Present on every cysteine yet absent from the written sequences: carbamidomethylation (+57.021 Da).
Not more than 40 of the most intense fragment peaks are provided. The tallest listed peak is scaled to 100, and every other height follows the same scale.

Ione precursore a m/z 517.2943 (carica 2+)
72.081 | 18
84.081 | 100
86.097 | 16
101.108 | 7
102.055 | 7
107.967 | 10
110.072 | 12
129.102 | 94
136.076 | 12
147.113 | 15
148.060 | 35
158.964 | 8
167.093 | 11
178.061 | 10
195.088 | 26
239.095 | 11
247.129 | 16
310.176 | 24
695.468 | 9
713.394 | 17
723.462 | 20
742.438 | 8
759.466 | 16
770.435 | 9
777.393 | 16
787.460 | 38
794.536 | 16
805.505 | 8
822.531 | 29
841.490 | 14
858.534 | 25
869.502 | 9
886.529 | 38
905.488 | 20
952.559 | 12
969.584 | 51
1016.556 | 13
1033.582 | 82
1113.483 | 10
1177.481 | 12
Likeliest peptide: KKARM[Oxidation]GVVE, probability 0.99
Mods: oxidation on M5; Monoisotopic mass: 1032.5750 Da; Share of listed intensity explained: 57%; Source protein: Proliferation-associated protein 2G4 (PA2G4, Q9UQ80); Precursor neutral mass: 1032.574 Da
Peaks accounted for:
m/z 148.06: y1
m/z 247.13: y2
m/z 777.39: y7
m/z 905.49: y8
m/z 787.46: b7
m/z 886.53: b8
m/z 713.39: y7-CH4SO
m/z 841.49: y8-CH4SO
m/z 723.46: b7-CH4SO
m/z 770.44: b7-NH3
m/z 822.53: b8-CH4SO
m/z 869.50: b8-NH3
m/z 101.11: a1
m/z 759.47: a7
m/z 858.53: a8
m/z 1033.58: precursor
m/z 72.08: Imm-V
m/z 84.08: Imm-K-NH3
m/z 102.06: Imm-E

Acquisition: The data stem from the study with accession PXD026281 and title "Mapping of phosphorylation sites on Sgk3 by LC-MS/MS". The biological material was derived from Homo sapiens. Sample details: strain: HEK 293T cells (expression host); material: purified recombinant Sgk3 protein; extract: GluC digest. The digestion used Glu-C. Analysis was carried out on Q Exactive. Fragments with a clear isotope pattern were recalculated as singly charged ions.